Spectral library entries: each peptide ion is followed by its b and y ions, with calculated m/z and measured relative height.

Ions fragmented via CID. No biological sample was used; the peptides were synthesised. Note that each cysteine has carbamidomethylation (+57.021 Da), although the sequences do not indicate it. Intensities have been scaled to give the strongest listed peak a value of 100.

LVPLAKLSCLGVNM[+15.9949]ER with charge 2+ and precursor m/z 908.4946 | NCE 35
304.162 1 y2
310.213 1 b3
423.297 1 b4
451.197 1 y3
491.791 1 b9++
494.334 2 b5
541.242 1 y9++
548.333 1 b10++
565.240 6 y4
622.429 1 b6
626.378 1 b12++
661.831 2 y11++
664.308 3 y5
683.400 1 b13++
697.350 4 y12++
721.330 12 y6
735.513 10 b7
756.917 1 b14++
802.418 100 y14++
821.439 1 b15++
822.545 4 b8
834.414 6 y7
851.953 2 y15++
982.575 2 b9
994.444 7 y8
1081.476 19 y9
1095.659 5 b10
1152.681 2 b11
1194.561 14 y10
1251.749 4 b12
1322.656 5 y11
1365.792 1 b13
1393.693 2 y12
1506.777 1 y13
1512.828 1 b14
1603.829 2 y14
1641.870 1 b15

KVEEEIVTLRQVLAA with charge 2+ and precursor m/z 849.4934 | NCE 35
274.176 1 y3
357.213 2 b3
373.245 1 y4
414.229 1 b7++
436.272 1 y8++
486.256 2 b4
501.303 2 y5
521.295 1 b9++
542.348 1 y10++
599.346 5 b10++
606.869 1 y11++
615.298 4 b5
657.404 20 y6
663.375 17 b11++
671.390 1 y12++
712.909 55 b12++
728.383 12 b6
735.912 1 y13++
769.451 100 b13++
770.488 13 y7
785.446 1 y14++
804.970 98 b14++
827.451 17 b7
871.536 30 y8
928.499 6 b8
970.604 27 y9
1041.583 10 b9
1083.688 14 y10
1197.684 10 b10
1212.731 9 y11
1325.742 3 b11
1341.774 6 y12
1424.811 4 b12
1470.816 8 y13
1537.895 1 b13
1569.885 4 y14
1608.932 1 b14

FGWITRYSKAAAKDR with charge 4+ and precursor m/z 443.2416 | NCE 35
140.085 1 y3+++
175.119 8 y1
187.443 2 y5+++
205.097 16 b2
209.624 2 y3++
211.122 1 y6+++
245.143 1 y4++
280.661 2 y5++
282.831 1 y8+++
290.146 2 y2
316.180 9 y6++
337.186 1 y9+++
380.227 3 y7++
380.538 3 b9+++
381.208 3 b6++
389.219 6 y10+++
391.176 9 b3
404.217 2 b10+++
418.241 5 y3
451.575 1 b12+++
460.597 100 y12+++
462.740 2 b7++
489.278 5 y4
504.261 3 b4
505.275 6 y9++
506.256 2 b8++
532.616 10 b14+++
541.630 8 y14+++
560.315 11 y5
570.303 2 b9++
583.325 2 y10++
605.308 1 b5
605.822 1 b10++
631.352 5 y6
633.849 5 y11++
641.341 1 b11++
690.391 5 y12++
759.447 1 y7
761.409 1 b6
783.431 1 y13++
798.420 1 b14++
811.942 1 y14++
846.479 1 y8
924.473 1 b7
1009.543 1 y9
1011.505 1 b8

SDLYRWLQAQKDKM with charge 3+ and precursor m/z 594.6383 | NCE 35
197.094 2 y3++
203.066 8 b2
261.141 2 y4++
278.153 8 y2
316.150 10 b3
318.161 1 b5++
325.171 3 y5++
360.689 9 y6++
393.180 9 y3
411.201 7 b6++
424.718 7 y7++
467.743 13 b7++
479.214 4 b4
481.260 10 y8++
521.275 40 y4
531.772 15 b8++
567.291 23 b9++
574.300 12 y9++
631.320 8 b10++
635.315 15 b5
649.334 16 y5
652.351 16 y10++
695.367 5 b11++
720.371 54 y6
733.882 60 y11++
752.881 42 b12++
790.424 100 y12++
816.928 87 b13++
821.394 17 b6
847.938 16 y13++
848.429 27 y7
934.478 26 b7
961.514 4 y8
1062.537 9 b8
1133.574 4 b9
1147.593 1 y9
1261.632 5 b10
1303.694 1 y10
1389.727 1 b11
1504.754 1 b12

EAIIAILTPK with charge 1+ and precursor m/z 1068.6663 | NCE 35
314.171 6 b3
345.213 15 y3
427.255 12 b4
458.297 16 y4
498.292 74 b5
571.381 19 y5
611.376 100 b6
642.419 21 y6
724.460 39 b7
755.503 9 y7
825.508 50 b8
868.587 4 y8
922.561 2 b9
939.624 4 y9

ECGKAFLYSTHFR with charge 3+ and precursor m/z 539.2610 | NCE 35
175.119 6 y1
230.127 10 y3++
238.102 1 b4++
280.651 12 y4++
290.081 3 b2
322.187 29 y2
324.167 33 y5++
347.102 1 b3
347.155 1 b6++
403.697 2 b7++
405.698 53 y6++
459.246 41 y3
462.240 18 y7++
475.197 31 b4
485.229 10 b8++
535.775 3 y8++
546.234 1 b5
560.294 43 y4
571.293 20 y9++
579.268 2 b10++
635.341 6 y10++
647.326 100 y5
693.302 4 b6
721.332 7 b12++
743.867 3 y12++
806.387 6 b7
810.389 44 y6
923.473 4 y7
969.450 2 b8
1056.482 1 b9
1070.542 1 y8
1141.579 1 y9
1157.530 1 b10
1294.589 1 b11